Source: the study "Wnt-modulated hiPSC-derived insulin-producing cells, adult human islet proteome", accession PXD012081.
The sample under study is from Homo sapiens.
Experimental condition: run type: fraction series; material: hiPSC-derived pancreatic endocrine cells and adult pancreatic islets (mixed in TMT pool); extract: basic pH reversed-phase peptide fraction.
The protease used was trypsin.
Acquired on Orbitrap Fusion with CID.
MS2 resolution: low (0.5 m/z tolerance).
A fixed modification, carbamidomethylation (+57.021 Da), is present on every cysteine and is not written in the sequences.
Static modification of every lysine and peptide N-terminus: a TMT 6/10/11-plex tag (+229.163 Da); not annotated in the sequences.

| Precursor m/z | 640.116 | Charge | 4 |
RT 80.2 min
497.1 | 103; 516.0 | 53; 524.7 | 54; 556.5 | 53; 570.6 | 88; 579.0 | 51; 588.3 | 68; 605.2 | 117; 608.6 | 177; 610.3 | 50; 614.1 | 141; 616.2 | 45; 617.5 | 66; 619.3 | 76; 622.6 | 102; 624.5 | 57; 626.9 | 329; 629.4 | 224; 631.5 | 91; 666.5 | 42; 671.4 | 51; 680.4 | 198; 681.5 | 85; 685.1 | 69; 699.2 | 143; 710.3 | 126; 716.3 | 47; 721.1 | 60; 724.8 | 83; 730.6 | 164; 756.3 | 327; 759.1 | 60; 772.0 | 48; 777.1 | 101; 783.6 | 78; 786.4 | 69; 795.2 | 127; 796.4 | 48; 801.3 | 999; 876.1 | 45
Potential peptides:
- GKYGQFSGLNPGGRPITPPR: 0.90
Elemental formula: C110[13C]8H187N31[15N]2O30; Calculated mass: 2556.4331 Da; Matched intensity: 38%; Cleavages seen: 8 of 19; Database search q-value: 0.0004; Source protein: Serine/threonine-protein phosphatase PP1-alpha catalytic subunit (PPP1CA, P62136); Protein positions: 304-323; Order taken from the database: G1-Y3, G4-Q5, G8-L9, P11-R14, P15-T17, P18-R20
Peak identities:
680.4 → y6+
666.5 → y13++
710.3 → y14++ +S
783.6 → y15++ +F
876.1 → y17++ +GQ
497.1 → b5++
570.6 → b6++ +F
614.1 → b7++ +S
699.2 → b9++ +GL
756.3 → b10++ +N
626.9 → b14+++
730.6 → b17+++ +PIT
681.5 → y6+ isotope